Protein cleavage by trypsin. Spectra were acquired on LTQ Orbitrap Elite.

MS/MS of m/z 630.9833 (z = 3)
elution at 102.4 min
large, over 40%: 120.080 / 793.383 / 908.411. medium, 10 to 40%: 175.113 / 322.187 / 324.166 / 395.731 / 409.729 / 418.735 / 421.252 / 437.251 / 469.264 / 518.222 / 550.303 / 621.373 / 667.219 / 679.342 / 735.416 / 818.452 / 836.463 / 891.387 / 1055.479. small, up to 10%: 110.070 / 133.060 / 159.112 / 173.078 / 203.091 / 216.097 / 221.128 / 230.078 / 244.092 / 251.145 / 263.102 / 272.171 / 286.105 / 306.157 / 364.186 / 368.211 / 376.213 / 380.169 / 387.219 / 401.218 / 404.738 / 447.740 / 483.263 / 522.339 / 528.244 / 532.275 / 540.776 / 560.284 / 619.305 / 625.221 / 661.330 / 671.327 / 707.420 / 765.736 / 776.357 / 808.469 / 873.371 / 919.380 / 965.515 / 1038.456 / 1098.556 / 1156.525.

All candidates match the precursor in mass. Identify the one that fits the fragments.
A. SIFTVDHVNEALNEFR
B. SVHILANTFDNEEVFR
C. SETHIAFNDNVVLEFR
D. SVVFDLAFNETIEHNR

B, peptide SVHILANTFDNEEVFR.

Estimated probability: 99%
Marked peaks:
- 908.411: y7
- 120.080: imm. F
- 793.383: y6
- 550.303: y4
- 836.463: b8
- 437.251: b4
- 324.166: b3
- 421.252: y3
- 621.373: b6
- 735.416: b7
- 891.387: y7-NH3
- 322.187: y2
- 679.342: y5
- 409.729: b8-H2O++
- 818.452: b8-H2O
- 1055.479: y8
- 418.735: b8++
- 776.357: y6-NH3
- 1038.456: y8-NH3
- 230.078: int DN
- 540.776: b10-H2O++
- 661.330: y5-H2O
- 263.102: int FD
- 159.112: a2
- 1098.556: b10
- 110.070: imm. H
- 368.211: b7++
- 671.327: b12++
- 216.097: int NT
- 306.157: b3-H2O
- 707.420: a7
- 244.092: int NE
- 528.244: y8++
- 483.263: b9-H2O++
- 808.469: a8
- 965.515: b9-H2O
- 1156.525: y9